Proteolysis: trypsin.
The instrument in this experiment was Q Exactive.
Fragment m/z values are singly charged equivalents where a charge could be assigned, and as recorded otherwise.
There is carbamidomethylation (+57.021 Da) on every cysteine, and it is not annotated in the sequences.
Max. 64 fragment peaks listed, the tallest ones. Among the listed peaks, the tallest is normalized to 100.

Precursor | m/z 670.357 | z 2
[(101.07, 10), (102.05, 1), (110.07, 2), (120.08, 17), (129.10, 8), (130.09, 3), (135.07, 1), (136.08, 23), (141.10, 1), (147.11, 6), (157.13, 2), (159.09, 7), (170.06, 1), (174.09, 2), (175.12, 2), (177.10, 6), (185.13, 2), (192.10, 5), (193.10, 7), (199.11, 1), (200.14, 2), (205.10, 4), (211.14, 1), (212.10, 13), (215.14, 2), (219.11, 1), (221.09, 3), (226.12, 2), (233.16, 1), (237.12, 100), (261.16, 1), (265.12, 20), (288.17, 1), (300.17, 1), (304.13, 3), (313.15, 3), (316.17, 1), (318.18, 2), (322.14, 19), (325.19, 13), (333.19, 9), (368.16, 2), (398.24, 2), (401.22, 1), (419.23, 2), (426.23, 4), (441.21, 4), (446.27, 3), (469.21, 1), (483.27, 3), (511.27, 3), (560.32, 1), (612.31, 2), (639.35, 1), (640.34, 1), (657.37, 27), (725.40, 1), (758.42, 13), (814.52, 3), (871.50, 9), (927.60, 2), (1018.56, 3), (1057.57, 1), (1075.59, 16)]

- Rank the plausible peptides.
  TYGFLTPNLWK, confident, 99%

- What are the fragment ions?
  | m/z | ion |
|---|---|
| 237.12 | a(2) |
| 657.37 | y(5) |
| 136.08 | Imm-Y |
| 265.12 | b(2) |
| 322.14 | b(3) |
| 120.08 | Imm-F |
| 1075.59 | y(9) |
| 325.19 | int(PNL) |
| 758.42 | y(6) |
| 212.10 | int(PN) |
| 871.50 | y(7) |
| 333.19 | y(2) |
| 129.10 | y(1)-H2O |
| 193.10 | int(YG-CO) |
| 159.09 | Imm-W |
| 177.10 | int(GF-CO) |
| 147.11 | y(1) |
| 205.10 | int(GF) |
| 426.23 | int(LTPN) |
| 441.21 | a(4) |
| 1018.56 | y(8) |
| 221.09 | int(YG) |
| 446.27 | y(3) |
| 511.27 | int(PNLW) |
| 130.09 | y(1)-NH3 |
| 313.15 | int(TPN) |
| 304.13 | b(3)-H2O |
| 215.14 | int(LT) |
| 318.18 | int(GFL) |
| 419.23 | int(GFLT) |
| 368.16 | int(YGF) |
| 640.34 | y(5)-NH3 |
| 233.16 | int(FL-CO) |
| 469.21 | b(4) |
| 316.17 | y(2)-NH3 |
| 261.16 | int(FL) |
| 560.32 | y(4) |
| 300.17 | int(LW) |
| 199.11 | int(TP) |